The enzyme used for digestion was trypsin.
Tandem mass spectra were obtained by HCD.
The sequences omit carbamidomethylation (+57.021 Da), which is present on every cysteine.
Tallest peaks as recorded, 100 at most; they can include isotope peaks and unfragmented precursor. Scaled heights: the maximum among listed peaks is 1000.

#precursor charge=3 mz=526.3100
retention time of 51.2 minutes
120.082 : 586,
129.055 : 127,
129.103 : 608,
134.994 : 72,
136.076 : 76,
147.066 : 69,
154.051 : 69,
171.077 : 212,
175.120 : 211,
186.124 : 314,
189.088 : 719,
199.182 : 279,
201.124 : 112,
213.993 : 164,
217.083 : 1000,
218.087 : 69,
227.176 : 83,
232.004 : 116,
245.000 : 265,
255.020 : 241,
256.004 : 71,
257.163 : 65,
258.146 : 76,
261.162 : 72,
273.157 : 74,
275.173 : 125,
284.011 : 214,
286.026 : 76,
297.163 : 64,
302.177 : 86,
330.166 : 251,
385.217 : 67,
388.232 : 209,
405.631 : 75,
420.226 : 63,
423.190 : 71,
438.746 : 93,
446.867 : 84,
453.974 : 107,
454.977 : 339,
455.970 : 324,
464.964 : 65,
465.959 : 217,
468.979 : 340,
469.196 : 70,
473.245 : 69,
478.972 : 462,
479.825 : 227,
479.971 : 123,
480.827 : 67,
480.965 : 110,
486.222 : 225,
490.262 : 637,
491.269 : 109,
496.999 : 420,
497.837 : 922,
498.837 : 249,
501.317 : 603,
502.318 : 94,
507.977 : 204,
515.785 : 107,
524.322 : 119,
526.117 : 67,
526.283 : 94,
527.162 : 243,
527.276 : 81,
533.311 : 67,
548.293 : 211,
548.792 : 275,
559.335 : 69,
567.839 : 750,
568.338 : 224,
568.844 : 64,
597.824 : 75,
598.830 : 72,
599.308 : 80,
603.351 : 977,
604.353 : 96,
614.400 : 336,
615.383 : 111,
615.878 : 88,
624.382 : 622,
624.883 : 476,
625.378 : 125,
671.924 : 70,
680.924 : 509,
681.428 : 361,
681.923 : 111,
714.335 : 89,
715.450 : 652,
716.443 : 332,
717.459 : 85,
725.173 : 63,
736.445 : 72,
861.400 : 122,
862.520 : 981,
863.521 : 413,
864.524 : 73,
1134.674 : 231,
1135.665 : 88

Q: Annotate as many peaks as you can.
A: 120.08 [F immonium], 175.12 [y1], 189.09 [a2], 217.08 [b2], 218.09 [b2 13C], 257.16 [y2-NH3], 258.15 [int. LSG], 273.16 [int. SGK], 330.17 [b3], 388.23 [y3], 420.23 [int. SGKF], 501.32 [y4], 502.32 [y4 13C], 524.32 [y9 2+], 567.84 [y10 2+], 568.34 [y10 2+ 13C], 568.84 [y10 2+ 13C2], 614.40 [y5], 624.38 [y11 2+], 624.88 [y11 2+ 13C], 671.92 [y12-H2O 2+], 680.92 [y12 2+], 681.43 [y12 2+ 13C], 681.92 [y12 2+ 13C2], 715.45 [y6], 736.45 [y13-H2O 2+], 862.52 [y7], 863.52 [y7 13C], 864.52 [y7 13C2], 1134.67 [y10]

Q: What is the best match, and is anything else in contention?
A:
* SEILSGKFTILNVR [99%]